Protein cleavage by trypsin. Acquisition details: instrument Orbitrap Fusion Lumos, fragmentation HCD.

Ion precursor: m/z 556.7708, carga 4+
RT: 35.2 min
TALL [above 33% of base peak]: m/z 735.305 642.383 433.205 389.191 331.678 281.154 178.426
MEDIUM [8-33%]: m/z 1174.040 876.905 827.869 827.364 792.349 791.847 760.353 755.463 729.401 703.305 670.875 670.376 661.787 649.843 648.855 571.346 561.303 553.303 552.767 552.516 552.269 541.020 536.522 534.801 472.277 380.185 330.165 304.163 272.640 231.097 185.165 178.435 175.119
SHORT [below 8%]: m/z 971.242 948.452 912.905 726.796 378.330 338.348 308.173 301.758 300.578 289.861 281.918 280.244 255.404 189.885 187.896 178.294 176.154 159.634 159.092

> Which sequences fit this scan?
KITEVALM[Oxidation]GHLSC[Trioxidation]DTKEER (fairly confident)

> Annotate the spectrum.
175.12 = y1, 304.16 = y2, 433.21 = y3, 561.30 = y4, 281.15 = y4(2+), 331.68 = y5(2+), 389.19 = y6(2+), 661.79 = y11(2+), 735.31 = y12(2+), 791.85 = y13(2+), 827.36 = y14(2+), 876.91 = y15(2+), 472.28 = b4, 571.35 = b5, 642.38 = b6, 755.46 = b7, 648.86 = b12(2+), 272.64 = y4-NH3(2+), 760.35 = y6-NH3, 380.19 = y6-H2O(2+), 703.31 = y12-CH4SO(2+), 726.80 = y12-NH3(2+), 552.27 = p-H2O(4+), 552.52 = p-NH3(4+), 231.10 = internal TE, 308.17 = internal GHL, 330.17 = internal TEV, 552.77 = p-NH3(4+) 13C, 792.35 = y13(2+) 13C, 827.87 = y14(2+) 13C